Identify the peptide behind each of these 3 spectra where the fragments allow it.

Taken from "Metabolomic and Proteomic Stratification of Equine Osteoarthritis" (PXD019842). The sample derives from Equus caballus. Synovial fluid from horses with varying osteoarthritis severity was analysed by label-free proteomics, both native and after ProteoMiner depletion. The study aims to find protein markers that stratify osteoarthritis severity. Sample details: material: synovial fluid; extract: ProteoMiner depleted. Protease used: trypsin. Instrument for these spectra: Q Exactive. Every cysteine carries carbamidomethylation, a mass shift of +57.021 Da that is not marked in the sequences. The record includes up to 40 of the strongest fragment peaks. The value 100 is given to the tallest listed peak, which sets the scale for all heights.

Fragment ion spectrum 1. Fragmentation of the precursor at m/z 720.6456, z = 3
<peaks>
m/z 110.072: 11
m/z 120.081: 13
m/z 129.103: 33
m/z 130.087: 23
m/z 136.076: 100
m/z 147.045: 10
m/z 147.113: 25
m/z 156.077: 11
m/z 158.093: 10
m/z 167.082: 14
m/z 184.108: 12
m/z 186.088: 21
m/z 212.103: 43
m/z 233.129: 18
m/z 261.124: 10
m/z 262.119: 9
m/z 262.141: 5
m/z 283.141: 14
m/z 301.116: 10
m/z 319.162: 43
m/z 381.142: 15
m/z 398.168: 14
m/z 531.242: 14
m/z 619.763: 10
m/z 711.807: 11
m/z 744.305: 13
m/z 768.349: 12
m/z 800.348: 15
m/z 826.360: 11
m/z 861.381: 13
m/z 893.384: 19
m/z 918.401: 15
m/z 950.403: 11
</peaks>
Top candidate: YPNADLTM(ox)NYCRNPDGDK
P(correct): 90%
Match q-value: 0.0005
Stretches of unproven order: Y1-P2, A4-D5, L6-M8, N9-N13, P14-D15
Assignments:
m/z 129.103: y1-18
m/z 130.087: y1-17
m/z 136.076: imm Y
m/z 147.113: y1
m/z 158.093: internal-NA-28
m/z 184.108: internal-PN-28
m/z 186.088: internal-NA
m/z 212.103: internal-PN
m/z 233.129: a2
m/z 261.124: b2
m/z 262.141: y2
m/z 283.141: internal-PNA
m/z 301.116: internal-NAD
m/z 319.162: y3
m/z 398.168: internal-PNAD
m/z 531.242: y5
m/z 619.763: y10^2
m/z 768.349: y13-64^2
m/z 800.348: y13^2
m/z 861.381: y15-64^2
m/z 893.384: y15^2
m/z 918.401: y16-64^2
m/z 950.403: y16^2

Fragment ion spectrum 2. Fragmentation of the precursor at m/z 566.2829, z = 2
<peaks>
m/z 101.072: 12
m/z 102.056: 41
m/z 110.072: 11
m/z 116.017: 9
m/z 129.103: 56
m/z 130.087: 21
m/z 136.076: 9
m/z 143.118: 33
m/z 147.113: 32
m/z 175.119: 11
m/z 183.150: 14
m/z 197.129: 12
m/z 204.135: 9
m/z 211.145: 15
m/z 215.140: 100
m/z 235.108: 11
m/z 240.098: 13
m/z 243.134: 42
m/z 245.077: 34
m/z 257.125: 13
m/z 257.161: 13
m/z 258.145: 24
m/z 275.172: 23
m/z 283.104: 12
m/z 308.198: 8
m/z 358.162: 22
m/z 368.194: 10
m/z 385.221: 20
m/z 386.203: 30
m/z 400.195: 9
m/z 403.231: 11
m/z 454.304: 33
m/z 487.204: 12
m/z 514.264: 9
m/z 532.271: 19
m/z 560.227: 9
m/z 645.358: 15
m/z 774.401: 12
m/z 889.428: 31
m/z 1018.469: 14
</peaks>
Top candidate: LEDELEQQK
P(correct): 99%
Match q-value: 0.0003
Stretches of unproven order: none
Assignments:
m/z 101.072: imm Q
m/z 102.056: imm E
m/z 129.103: y1-18
m/z 130.087: y1-17
m/z 147.113: y1
m/z 215.140: a2
m/z 243.134: b2
m/z 245.077: internal-ED
m/z 257.125: internal-QQ
m/z 257.161: y2-18
m/z 258.145: y2-17
m/z 275.172: y2
m/z 358.162: b3
m/z 385.221: y3-18
m/z 386.203: y3-17
m/z 403.231: y3
m/z 487.204: b4
m/z 514.264: y4-18
m/z 532.271: y4
m/z 645.358: y5
m/z 774.401: y6
m/z 889.428: y7
m/z 1018.469: y8

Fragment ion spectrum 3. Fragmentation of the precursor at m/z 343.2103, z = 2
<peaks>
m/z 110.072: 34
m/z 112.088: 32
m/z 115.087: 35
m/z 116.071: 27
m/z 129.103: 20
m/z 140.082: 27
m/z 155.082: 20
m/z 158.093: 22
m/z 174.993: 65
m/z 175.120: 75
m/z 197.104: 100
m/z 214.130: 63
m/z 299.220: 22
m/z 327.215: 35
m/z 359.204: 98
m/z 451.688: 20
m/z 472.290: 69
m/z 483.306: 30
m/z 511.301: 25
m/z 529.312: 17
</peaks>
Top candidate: not identified